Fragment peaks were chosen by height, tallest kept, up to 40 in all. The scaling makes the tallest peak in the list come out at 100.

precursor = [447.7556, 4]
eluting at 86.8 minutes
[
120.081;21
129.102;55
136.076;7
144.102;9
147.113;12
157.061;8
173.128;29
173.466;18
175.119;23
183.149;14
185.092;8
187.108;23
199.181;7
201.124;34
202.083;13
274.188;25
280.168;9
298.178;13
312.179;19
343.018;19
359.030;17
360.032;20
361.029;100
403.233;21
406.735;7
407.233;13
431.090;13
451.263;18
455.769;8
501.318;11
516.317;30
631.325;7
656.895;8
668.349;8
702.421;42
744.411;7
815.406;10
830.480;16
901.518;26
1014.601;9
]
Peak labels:
ion	m/z
immonium F	120.081
y1+	175.119
b2+	202.083
y2+	274.188
internal-PSL-H2O	280.168
internal-PSL	298.178
y3+	403.233
y6-H2O++	406.735
y6-NH3++	407.233
y7++	451.263
y4+	516.317
y5+	702.421
y6+	830.480
y7+	901.518
y8+	1014.601
Best candidate: SNFKPSLLAQK[Carboxymethyl]IEVR
P(correct): 75%
Other contenders: none found

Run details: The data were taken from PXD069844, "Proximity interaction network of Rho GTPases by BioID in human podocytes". This one is from Homo sapiens. Recorded for this sample: material: immortalized podocytes, streptavidin pulldown; treatment: BioID bait Cdc42; genotype: wild type. Proteolytic enzyme: trypsin. The spectra were recorded on Orbitrap Fusion.